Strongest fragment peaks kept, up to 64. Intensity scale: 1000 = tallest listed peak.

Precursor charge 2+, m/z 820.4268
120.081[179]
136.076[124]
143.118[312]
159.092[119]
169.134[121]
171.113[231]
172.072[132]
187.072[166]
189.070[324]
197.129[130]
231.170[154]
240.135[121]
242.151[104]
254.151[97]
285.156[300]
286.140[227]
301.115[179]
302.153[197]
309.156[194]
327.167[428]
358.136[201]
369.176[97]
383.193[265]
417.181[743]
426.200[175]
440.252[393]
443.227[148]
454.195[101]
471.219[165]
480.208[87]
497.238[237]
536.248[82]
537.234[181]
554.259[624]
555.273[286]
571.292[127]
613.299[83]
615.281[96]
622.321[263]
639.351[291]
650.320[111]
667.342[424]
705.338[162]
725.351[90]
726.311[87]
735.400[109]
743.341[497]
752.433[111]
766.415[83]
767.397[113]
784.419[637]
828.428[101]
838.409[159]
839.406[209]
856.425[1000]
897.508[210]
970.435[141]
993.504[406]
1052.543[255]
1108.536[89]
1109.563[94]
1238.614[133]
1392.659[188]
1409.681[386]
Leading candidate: MGLDPTQLPVGENGIV (confidence 99%)
PTMs: none; Elemental formula: C71H118N18O24S; Precursor mass error: +6.3 ppm; Bond coverage: 10 of 15; Protein match: Methylthioribulose-1-phosphate dehydratase (Apip, Q9WVQ5); Taxon: Mus musculus
Fragment matches: b2 189.070, y2 231.170, int(PVG) 254.151, int(NGI) 285.156, int(GLD) 286.140, int(GEN) 301.115, b3 302.153, int(PTQ-18) 309.156, int(PTQ) 327.167, int(GENG) 358.136, int(GLDP) 383.193, b4 417.181, int(PTQL) 440.252, int(PVGEN) 497.238, int(PVGENG) 554.259, b6 615.281, b7-17 726.311, b7 743.341, y8-18 766.415, y8-17 767.397, y8 784.419, a8 828.428, b8-18 838.409, b8-17 839.406, b8 856.425, y9 897.508, b10 1052.543, b11 1109.563, b12 1238.614, b14-17 1392.659, b14 1409.681

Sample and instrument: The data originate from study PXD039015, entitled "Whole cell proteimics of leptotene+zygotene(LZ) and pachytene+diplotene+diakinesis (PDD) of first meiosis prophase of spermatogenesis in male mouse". Sample from Mus musculus. The proteins were cleaved with trypsin. Fragmentation was carried out by HCD, with Q Exactive Plus as the instrument.